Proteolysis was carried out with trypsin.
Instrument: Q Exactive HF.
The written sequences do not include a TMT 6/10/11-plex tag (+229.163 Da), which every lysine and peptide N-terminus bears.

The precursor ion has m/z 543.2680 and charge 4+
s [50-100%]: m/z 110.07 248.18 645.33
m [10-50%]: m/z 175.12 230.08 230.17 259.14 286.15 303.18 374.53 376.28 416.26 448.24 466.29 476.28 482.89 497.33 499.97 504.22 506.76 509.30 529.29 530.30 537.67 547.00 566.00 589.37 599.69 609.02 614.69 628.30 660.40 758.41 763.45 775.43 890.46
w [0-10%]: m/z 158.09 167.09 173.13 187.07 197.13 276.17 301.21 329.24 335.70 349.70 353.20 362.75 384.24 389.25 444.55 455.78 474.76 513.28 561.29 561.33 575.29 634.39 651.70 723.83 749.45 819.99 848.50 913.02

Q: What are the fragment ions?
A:
y1 175.12
y2 276.17
y3 389.25
y4 476.28
y5 589.37
y6 660.40
y7 775.43
y8 890.46
b1 301.21
b2 448.24
b3 561.33
b4^2 349.70
b7^2 506.76
b8^2 575.29
b11^3 504.22
y1-NH3 158.09
y2-NH3 259.14
b2-CH4SO 384.24
b3-CH4SO 497.33
b4-CH4SO 634.39
imm. H 110.07
intact tag 230.17

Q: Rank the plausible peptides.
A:
* AM(ox)LHQEGHMDDALSLTR | 99%